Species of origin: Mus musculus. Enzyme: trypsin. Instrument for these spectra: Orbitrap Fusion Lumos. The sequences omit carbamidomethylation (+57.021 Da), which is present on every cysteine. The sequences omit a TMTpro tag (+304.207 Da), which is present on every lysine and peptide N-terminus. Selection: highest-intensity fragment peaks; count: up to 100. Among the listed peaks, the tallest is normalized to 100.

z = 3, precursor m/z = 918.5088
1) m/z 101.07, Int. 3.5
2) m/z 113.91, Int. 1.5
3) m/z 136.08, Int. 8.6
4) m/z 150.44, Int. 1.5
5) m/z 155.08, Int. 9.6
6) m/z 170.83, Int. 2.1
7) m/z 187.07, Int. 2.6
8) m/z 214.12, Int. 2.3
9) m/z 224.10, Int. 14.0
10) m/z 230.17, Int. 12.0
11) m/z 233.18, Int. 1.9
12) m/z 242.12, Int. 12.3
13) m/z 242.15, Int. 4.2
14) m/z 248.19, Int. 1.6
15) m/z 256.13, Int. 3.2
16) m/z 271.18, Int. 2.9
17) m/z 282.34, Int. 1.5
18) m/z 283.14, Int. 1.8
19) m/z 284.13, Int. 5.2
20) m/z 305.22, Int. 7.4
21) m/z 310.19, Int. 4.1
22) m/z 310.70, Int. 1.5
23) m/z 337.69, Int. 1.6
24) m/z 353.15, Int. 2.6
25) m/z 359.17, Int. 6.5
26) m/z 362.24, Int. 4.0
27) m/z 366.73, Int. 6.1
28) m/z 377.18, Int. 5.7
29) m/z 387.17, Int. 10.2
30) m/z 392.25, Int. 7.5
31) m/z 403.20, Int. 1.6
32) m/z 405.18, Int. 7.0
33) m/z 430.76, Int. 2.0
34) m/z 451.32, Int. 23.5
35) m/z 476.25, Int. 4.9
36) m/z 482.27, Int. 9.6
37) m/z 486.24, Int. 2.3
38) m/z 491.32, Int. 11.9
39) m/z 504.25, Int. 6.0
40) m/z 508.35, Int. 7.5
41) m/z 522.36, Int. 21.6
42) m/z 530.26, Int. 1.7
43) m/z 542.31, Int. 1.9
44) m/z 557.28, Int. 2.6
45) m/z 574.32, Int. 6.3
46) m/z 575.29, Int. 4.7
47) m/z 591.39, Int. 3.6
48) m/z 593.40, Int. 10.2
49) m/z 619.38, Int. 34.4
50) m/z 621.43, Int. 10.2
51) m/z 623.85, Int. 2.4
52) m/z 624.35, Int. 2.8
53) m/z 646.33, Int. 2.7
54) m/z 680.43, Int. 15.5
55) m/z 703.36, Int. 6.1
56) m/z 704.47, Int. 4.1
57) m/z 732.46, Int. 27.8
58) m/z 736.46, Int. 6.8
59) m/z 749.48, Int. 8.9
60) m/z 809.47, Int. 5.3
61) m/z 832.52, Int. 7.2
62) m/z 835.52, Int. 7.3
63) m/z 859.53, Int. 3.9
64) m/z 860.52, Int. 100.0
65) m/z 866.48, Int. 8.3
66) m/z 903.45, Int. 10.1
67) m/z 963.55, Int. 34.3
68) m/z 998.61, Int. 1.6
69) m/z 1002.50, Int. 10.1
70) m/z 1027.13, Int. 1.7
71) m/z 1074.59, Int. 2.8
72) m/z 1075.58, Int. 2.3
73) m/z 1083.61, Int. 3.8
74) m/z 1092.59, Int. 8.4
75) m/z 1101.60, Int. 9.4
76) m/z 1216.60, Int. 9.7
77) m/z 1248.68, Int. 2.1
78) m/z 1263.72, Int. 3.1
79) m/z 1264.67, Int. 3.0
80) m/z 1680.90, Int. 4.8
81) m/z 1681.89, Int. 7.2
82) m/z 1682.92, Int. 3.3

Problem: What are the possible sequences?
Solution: SVQLQPGSYVAAGVEPGESAAK
Assignment confidence: 99%
Other candidates: none

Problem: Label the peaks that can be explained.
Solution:
ion	m/z
Q immonium	101.07
Y immonium	136.08
internal PG	155.08
internal GE	187.07
internal PGS-18	224.10
internal PGS	242.12
internal QL	242.15
internal QPG	283.14
internal EPG	284.13
cleaved tag	305.22
b1	392.25
internal PGSY	405.18
y1	451.32
y7^2	482.27
b2	491.32
internal PGSYV	504.25
y2	522.36
internal PGSYVA	575.29
a3	591.39
y3	593.40
b3	619.38
y4	680.43
b4	732.46
y5	809.47
a5	832.52
b5	860.52
y6	866.48
y7	963.55
y8-18	1074.59
b8-18	1083.61
y8	1092.59
y10	1248.68
b9	1264.67

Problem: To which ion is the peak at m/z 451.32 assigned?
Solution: The signal at m/z 451.32 is annotated y1: the last residue (K), charge 1+.

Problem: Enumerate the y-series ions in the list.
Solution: y1, y2, y3, y4, y5, y6, y7, y8 and y10.

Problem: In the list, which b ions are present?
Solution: b1, b2, b3, b4, b5 and b9.